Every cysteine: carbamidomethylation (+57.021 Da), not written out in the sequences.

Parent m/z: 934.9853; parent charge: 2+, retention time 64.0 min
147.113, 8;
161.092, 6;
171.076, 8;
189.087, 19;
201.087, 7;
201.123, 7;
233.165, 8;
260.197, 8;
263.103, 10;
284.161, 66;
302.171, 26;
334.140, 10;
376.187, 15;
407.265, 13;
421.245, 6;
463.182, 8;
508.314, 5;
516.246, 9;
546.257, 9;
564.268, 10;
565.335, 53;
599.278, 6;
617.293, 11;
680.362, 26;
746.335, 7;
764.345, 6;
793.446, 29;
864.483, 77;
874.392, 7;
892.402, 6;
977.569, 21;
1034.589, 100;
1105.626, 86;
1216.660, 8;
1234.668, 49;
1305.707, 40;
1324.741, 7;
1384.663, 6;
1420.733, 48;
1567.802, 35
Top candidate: TSIFDAEAGIALDGTFIK (confidence 0.99)
Calculated monoisotopic mass: 1867.9567 Da | Order taken from the database: T1-S2
Marked peaks: 1034.589 = y10; 1105.626 = y11; 864.483 = y8; 284.161 = b3-H2O; 565.335 = y5; 1234.668 = y12; 1420.733 = y14; 1305.707 = y13; 1567.802 = y15; 793.446 = y7; 680.362 = y6; 302.171 = b3; 977.569 = y9; 189.087 = b2; 376.187 = int(IFD); 407.265 = y3; 617.293 = b6-H2O; 334.140 = int(FDA); 564.268 = b5; 263.103 = int(FD); 546.257 = b5-H2O; 1216.660 = y12-H2O; 171.076 = b2-H2O; 463.182 = int(FDAE); 260.197 = y2; 147.113 = y1; 201.087 = int(AE); 746.335 = b7-H2O; 874.392 = b9-H2O; 201.123 = int(SI); 764.345 = b7; 161.092 = a2; 892.402 = b9; 508.314 = y4

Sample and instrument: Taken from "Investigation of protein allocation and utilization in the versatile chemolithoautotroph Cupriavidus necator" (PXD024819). The biological material was derived from Cupriavidus necator H16. Sample details: strain: H16 (DSM 428); genome: GCA_000009285.2; material: whole cells; setting: chemostat steady state; medium: minimal medium, ammonium limitation (fructose carbon source); dilution rate: 0.25 per hour. enzyme=trypsin. Setup: Q Exactive HF, HCD.